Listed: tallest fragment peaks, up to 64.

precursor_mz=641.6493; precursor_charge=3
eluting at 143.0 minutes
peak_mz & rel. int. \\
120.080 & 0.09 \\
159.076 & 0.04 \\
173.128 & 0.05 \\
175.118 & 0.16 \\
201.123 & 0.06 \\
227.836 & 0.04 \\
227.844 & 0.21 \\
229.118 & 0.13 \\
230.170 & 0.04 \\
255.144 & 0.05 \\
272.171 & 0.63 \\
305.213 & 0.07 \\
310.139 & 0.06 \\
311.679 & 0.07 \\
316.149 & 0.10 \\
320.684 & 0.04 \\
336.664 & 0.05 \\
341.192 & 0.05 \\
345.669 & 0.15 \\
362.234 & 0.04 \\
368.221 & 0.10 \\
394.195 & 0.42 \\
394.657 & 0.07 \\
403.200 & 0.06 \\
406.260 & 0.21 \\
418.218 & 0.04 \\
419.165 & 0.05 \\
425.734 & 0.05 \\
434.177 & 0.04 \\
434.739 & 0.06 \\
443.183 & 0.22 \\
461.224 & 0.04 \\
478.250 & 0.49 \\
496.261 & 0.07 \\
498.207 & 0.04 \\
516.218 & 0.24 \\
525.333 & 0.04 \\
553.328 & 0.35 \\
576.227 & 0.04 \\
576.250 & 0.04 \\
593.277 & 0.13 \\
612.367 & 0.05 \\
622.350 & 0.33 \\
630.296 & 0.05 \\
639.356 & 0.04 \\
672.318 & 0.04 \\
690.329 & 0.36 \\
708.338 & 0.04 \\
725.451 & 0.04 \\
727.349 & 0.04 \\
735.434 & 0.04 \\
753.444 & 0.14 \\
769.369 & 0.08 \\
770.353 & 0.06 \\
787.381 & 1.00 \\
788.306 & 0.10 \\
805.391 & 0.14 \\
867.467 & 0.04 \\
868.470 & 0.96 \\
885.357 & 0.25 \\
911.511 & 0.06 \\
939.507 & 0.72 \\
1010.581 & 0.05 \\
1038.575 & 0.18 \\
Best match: [TMTpro]-TFSLDAVPPDHS[Phospho]PR (confidence 99%)
Calculated monoisotopic mass: 1921.9260 Da
Precursor error: +0.0 ppm
Bonds covered: 10 of 13
Source protein: Rhotekin (RTKN, Q9BST9)
Location: 518-531
Protein's organism: Homo sapiens
Order not shown by the fragments: S3-L4, P9-D10, H11-S12
Fragment matches:
  175.118 y1
  272.171 y2
  576.227 y4
  788.306 y6
  394.657 y6++
  885.357 y7
  443.183 y7++
  406.260 b1
  553.328 b2
  753.444 b4
  868.470 b5
  939.507 b6
  1038.575 b7
  255.144 y2-NH3
  341.192 y3-H3PO4
  478.250 y4-H3PO4
  593.277 y5-H3PO4
  690.329 y6-H3PO4
  345.669 y6-H3PO4++
  787.381 y7-H3PO4
  394.195 y7-H3PO4++
  434.177 y7-H2O++
  622.350 b3-H2O
  735.434 b4-H2O
  525.333 a2
  612.367 a3
  725.451 a4
  911.511 a6
  1010.581 a7
  173.128 internal-SL-CO
  201.123 internal-SL
  229.118 internal-LD
  310.139 internal-PPD
  316.149 internal-SLD
  120.080 immonium F
  305.213 whole tag

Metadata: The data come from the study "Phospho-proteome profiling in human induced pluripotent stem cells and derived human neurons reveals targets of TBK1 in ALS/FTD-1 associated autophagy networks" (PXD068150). Taxon: Homo sapiens. Recorded for this sample: method: TMTpro 18-plex, Orbitrap HCD MS2. Digestion: trypsin. Fragmented by HCD.